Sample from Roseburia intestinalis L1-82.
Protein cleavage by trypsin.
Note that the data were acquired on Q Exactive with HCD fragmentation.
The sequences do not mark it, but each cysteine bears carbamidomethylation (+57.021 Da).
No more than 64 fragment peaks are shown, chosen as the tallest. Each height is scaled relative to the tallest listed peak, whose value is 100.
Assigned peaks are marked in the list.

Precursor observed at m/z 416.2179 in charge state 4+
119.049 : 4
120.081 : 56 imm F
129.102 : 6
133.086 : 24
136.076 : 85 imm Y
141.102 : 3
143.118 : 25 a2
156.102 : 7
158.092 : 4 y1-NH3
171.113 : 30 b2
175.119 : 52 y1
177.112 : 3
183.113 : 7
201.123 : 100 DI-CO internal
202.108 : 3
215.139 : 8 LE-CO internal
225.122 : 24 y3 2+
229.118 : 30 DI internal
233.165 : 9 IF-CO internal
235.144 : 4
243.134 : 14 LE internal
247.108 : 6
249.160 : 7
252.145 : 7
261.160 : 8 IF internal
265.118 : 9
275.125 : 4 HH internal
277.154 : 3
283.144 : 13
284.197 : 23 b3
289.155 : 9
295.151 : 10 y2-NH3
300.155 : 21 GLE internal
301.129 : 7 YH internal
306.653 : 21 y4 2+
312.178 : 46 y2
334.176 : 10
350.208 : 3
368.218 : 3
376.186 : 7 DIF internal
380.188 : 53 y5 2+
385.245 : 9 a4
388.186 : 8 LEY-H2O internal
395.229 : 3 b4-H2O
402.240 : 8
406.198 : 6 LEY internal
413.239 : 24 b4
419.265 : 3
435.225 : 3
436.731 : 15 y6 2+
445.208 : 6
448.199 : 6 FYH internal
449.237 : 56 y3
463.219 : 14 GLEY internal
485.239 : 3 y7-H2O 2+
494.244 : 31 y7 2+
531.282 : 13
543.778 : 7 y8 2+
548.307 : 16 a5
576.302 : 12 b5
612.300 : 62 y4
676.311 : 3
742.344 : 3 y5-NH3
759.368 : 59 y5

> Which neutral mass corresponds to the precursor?
The neutral mass is 1660.842 Da, from (m/z − 1.00728) × 4.

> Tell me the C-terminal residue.
It is arginine (R).

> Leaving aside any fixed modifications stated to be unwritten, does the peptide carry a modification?
The answer is no.

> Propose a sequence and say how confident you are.
LGLEYVDIFYHHR, probability 99%

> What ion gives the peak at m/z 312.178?
The peak at m/z 312.178 is assigned to y2, which represents the last 2 residues (HR), charge 1+.

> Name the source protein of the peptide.
L-glyceraldehyde 3-phosphate reductase (gpr_2, C7G8F9), residues 126 to 138.

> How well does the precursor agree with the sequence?
The error is +3.8 ppm relative to the theoretical m/z of 416.2163.